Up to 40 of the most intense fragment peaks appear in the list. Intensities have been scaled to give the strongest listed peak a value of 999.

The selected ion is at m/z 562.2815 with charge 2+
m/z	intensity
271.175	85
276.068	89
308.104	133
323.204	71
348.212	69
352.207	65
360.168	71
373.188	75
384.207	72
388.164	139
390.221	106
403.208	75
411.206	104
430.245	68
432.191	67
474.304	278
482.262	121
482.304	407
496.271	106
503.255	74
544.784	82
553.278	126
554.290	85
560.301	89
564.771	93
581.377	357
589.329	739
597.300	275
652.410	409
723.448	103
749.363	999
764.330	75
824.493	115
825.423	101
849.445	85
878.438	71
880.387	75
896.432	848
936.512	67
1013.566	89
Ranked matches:
* AGVFC(+57.02)DLVSR | 0.90
Modified residues: carbamidomethylation on C5; Molecular formula: C48H78N14O15S; Error: -0.7 ppm; Cleavages seen: 4 of 9; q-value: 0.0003; Protein: TonB-dependent outer membrane receptor (CCNA_01695, A0A0H3C771); Residues: 777-786
Assignments:
- y4, 474.304
- y5, 589.329
- y6, 749.363
- y7, 896.432
- prec-H2O^2+, 553.278
- FC(+57.02) internal, 308.104

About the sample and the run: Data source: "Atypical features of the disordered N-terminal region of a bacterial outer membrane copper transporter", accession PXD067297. The sample was taken from Caulobacter vibrioides NA1000. Sample details: strain: NA1000; medium: PYE. Proteolysis was carried out with trypsin. For these measurements the instrument was timsTOF Pro.